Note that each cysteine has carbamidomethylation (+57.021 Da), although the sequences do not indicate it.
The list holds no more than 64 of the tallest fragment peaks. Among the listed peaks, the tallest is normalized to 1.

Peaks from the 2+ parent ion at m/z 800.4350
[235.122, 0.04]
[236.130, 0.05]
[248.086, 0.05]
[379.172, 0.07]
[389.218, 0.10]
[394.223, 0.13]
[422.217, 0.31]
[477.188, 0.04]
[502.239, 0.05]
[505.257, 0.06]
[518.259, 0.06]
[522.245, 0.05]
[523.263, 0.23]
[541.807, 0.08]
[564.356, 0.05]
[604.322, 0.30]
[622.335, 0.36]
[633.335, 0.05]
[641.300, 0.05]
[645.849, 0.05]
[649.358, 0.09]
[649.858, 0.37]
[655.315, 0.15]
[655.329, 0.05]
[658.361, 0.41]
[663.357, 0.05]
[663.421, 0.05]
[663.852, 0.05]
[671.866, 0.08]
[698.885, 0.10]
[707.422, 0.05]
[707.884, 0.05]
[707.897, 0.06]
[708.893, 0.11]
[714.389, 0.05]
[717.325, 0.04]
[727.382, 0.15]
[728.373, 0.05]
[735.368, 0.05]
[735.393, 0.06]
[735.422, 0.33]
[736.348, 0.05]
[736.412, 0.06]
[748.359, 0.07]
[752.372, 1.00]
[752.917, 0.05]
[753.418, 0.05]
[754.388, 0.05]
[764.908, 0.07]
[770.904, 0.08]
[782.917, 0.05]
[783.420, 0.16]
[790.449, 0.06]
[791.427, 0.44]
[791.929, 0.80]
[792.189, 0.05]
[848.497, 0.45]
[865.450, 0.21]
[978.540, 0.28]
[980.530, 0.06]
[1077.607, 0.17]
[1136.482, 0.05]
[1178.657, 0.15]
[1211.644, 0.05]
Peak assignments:
mz,ion
389.218,y3+
518.259,y4+
655.315,y5+
752.372,y6+
865.450,y7+
978.540,y8+
1077.607,y9+
1178.657,y10+
658.361,y11++
707.897,y12++
764.908,y13++
422.217,b4+
523.263,b5+
622.335,b6+
735.422,b7+
848.497,b8+
541.807,b10++
1211.644,b11+
663.357,b12++
727.382,b13++
649.358,y11-H2O++
649.858,y11-NH3++
698.885,y12-H2O++
505.257,b5-H2O+
604.322,b6-H2O+
394.223,a4+
707.422,a7+
791.427,p-H2O++
791.929,p-NH3++
235.122,internal-PH
Proposed peptides: {"ANVHTVILPHENQK": "very high, 99%"}
Theoretical neutral mass: 1598.8529 Da; Matched intensity: 78%; Bond coverage: 13 of 13; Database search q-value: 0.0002; Neutral mass: 1598.855 Da

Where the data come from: Taxon: Adineta vaga. The sample: material: whole animal soluble protein extract. Digestion: trypsin. The mass spectrometer used for acquisition was timsTOF Pro.